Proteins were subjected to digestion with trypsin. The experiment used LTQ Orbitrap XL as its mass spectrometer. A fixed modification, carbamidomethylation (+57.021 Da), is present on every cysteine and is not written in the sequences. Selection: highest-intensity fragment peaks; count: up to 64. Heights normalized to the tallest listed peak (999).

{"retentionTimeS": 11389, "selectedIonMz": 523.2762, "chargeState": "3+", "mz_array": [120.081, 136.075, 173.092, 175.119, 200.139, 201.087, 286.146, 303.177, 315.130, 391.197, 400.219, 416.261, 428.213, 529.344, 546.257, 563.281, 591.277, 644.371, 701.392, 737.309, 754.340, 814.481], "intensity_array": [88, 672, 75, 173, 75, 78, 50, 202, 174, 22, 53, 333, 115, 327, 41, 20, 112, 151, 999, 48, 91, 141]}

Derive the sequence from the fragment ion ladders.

Neutral mass 1566.807 Da (precursor m/z 523.2762, 3+).

Starting from water plus a proton (19.018), the y series reads from the C-terminus:
y1 175.119: +156.101 = R
y2 303.177: +128.058 = Q
y3 416.261: +113.084 = L/I
y4 529.344: +113.083 = L/I
y5 644.371: +115.027 = D
y6 701.392: +57.021 = G
y7 814.481: +113.089 = L/I
From the last y ion to the intact peptide (MH+): 753.33 = a gap (residues unknown)

b-ion ladder, read starting at the N-terminus, from a single proton (1.007):
b2 201.087: +200.080 = tentatively A + E, order unknown
b3 315.130: +114.043 = N
b4 428.213: +113.083 = L/I
b5 591.277: +163.064 = Y
b6 754.340: +163.063 = Y

These steps get as far as <gap 200.080>NLYYLGDLLQR, leaving the gaps open. L stands for leucine or isoleucine, which have the same mass.

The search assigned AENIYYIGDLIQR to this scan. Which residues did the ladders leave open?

200.080: AE, 200.080 by calculation
Its calculated mass is 1566.804 Da, and the precursor gives 1566.807.

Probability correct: 99%
Fragment annotation:
y6	701.39
immonium Y	136.08
y3	416.26
y4	529.34
y2	303.18
b3	315.13
y1	175.12
y5	644.37
y7	814.48
b4	428.21
b5	591.28
b6	754.34
b2	201.09
a2	173.09
a4	400.22
b6-17	737.31
int(NIY)	391.20
a5	563.28